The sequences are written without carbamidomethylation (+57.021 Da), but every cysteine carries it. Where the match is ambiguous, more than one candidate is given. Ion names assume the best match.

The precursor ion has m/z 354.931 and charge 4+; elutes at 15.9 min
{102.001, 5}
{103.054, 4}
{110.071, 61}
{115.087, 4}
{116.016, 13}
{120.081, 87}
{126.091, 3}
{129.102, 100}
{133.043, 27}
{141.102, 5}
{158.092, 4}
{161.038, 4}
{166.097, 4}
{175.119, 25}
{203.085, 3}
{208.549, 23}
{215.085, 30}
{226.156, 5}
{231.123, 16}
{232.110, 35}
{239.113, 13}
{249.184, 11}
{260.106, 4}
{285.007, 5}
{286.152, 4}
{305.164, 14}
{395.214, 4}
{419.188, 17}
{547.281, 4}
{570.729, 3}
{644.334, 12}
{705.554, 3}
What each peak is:
175.119 y1
419.188 y3
547.281 y4
644.334 y5
260.106 b2
158.092 y1-NH3
286.152 y2-H2O
133.043 a1
232.110 a2
226.156 int PK
239.113 int HT
110.071 imm(H)
120.081 imm(F)
Assignment: CVFKHTPKDER [0.99]
PTMs: only the fixed ones | Molecular formula: C61H97N19O18S | Calculated mass: 1415.6980 Da | Explained intensity: 54% | Precursor neutral mass: 1415.695 Da | Residues the ladder does not order: C1-V2, F3-T6, D9-E10

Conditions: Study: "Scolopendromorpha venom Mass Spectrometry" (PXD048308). Recorded for this sample: organism: Hemiscolopendra marginata; material: whole venom; extract: tryptic digest with spiked E. coli protein standards. Enzyme: trypsin. Acquisition instrument: Q Exactive HF.